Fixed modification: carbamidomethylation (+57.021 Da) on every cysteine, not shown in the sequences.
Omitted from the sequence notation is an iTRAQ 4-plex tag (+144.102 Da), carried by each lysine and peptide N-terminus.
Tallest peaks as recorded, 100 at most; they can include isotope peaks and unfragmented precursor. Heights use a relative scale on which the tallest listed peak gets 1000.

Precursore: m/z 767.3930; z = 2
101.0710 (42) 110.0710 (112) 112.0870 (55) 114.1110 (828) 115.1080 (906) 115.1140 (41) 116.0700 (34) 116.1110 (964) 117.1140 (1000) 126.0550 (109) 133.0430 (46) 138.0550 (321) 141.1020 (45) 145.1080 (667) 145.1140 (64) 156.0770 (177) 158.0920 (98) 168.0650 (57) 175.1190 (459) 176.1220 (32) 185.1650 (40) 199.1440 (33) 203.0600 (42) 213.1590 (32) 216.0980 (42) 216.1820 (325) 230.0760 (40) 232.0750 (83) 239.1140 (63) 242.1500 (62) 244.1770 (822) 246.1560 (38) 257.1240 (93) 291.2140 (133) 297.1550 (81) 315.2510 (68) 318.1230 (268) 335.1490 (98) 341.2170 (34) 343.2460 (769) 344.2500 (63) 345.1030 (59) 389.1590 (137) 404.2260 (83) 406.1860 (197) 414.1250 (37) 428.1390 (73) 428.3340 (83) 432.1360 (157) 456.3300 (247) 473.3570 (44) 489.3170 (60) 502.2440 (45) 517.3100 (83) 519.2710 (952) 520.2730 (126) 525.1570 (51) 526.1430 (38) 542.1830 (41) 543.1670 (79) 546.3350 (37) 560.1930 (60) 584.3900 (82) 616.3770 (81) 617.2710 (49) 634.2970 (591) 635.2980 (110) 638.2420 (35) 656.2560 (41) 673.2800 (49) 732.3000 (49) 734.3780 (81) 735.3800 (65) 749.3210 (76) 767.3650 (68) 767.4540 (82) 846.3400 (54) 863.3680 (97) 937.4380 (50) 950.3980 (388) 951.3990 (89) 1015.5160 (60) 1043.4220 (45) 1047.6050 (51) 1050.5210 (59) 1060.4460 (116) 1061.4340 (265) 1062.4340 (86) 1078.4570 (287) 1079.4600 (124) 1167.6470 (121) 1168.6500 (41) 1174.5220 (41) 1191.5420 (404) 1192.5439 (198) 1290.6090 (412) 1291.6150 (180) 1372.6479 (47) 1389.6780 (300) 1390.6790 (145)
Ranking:
- VVIQSNDDIACR | 0.99
Modified residues: only the fixed ones
Monoisotopic mass: 1532.7739 Da
Bond coverage: 11 of 11
From protein: Ubiquitin carboxyl-terminal hydrolase 9X (Usp9x, P70398)
Organism: Mus musculus
Fragment annotation: 101.07 (Q immonium), 112.09 (R-17 immonium), 114.11 (tag reporter), 115.11 (tag reporter), 115.11 (tag reporter), 116.11 (tag reporter), 117.11 (tag reporter), 133.04 (C(cam) immonium), 145.11 (intact tag), 158.09 (y1-17), 175.12 (y1), 176.12 (y1 isotope), 185.17 (internal VI-28), 213.16 (internal VI), 216.10 (internal QS), 216.18 (a1), 230.08 (internal ND), 232.08 (internal AC), 242.15 (internal IQ), 244.18 (b1), 315.25 (a2), 318.12 (y2-17), 335.15 (y2), 341.22 (internal VIQ), 343.25 (b2), 344.25 (b2 isotope), 345.10 (internal NDD), 389.16 (y3-17), 406.19 (y3), 428.33 (a3), 432.14 (internal SNDD), 456.33 (b3), 502.24 (y4-17), 519.27 (y4), 520.27 (y4 isotope), 584.39 (b4), 617.27 (y5-17), 634.30 (y5), 635.30 (y5 isotope), 732.30 (y6-17), 749.32 (y6), 846.34 (y7-17), 863.37 (y7), 950.40 (y8), 951.40 (y8 isotope), 1015.52 (b8), 1060.45 (y9-18), 1061.43 (y9-17), 1062.43 (y9-17 isotope), 1078.46 (y9), 1079.46 (y9 isotope), 1174.52 (y10-17), 1191.54 (y10), 1192.54 (y10 isotope), 1290.61 (y11), 1291.62 (y11 isotope)

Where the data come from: Sampled organism(s): Mus musculus. Sample details: material: sperm; itraq mix: Cmtm4 knockout and wild type. Proteolysis was carried out with trypsin. The data come from Q Exactive.